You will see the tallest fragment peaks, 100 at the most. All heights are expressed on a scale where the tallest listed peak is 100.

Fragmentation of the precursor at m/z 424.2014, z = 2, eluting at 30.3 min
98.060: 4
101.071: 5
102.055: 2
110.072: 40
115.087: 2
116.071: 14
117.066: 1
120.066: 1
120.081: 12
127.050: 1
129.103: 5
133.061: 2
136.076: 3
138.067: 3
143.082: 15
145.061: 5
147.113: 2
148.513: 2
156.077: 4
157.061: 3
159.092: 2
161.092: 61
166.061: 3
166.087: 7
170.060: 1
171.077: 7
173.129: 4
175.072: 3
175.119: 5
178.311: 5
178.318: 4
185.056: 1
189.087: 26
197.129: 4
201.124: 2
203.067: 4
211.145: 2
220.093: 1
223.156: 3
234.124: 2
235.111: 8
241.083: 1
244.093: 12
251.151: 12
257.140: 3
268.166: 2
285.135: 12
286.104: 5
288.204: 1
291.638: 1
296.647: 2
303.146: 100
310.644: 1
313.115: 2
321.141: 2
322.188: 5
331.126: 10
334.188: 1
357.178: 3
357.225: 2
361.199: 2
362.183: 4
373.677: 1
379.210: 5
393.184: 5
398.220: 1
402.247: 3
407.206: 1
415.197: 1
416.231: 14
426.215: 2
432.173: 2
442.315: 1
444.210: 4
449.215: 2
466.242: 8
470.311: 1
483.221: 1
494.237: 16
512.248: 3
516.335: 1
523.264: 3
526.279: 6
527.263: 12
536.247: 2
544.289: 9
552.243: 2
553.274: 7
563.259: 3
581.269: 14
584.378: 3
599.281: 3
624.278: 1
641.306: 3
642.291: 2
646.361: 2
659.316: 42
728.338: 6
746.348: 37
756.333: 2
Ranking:
  TSDQIHF - 0.99
Modified residues: none | Formula: C37H54N10O13 | Calculated mass: 846.3872 Da | Error: +1.3 ppm | Cleavages seen: 6 of 6 | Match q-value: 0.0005 | Observed mass: 846.388 Da | Order not shown by the fragments: none
Peak annotations:
ion	m/z
Imm-Q	101.071
Imm-H	110.072
Imm-F	120.081
a(2)	161.092
y(1)	166.087
b(2)-H2O	171.077
int SD-CO	175.072
int SD-H2O	185.056
b(2)	189.087
int SD	203.067
int IH-CO	223.156
int DQ	244.093
int IH	251.151
y(2)-H2O	285.135
b(3)-H2O	286.104
y(2)	303.146
int SDQ-H2O	313.115
int SDQ	331.126
int DQI	357.178
y(6)²⁺	373.677
int QIH	379.210
y(3)-H2O	398.220
precursor-H2O²⁺	415.197
y(3)	416.231
b(4)	432.173
int SDQI	444.210
int DQIH	494.237
y(4)-H2O	526.279
y(4)-NH3	527.263
y(4)	544.289
y(5)-H2O	641.306
y(5)-NH3	642.291
y(5)	659.316
y(6)-H2O	728.338
y(6)	746.348

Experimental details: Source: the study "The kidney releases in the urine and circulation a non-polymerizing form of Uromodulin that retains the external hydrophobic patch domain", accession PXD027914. The sample originates from Homo sapiens. Sample conditions: method: Orbitrap Fusion Lumos, trypsin digest, EThcD. The digesting enzyme was trypsin. Tandem mass spectra were obtained by HCD.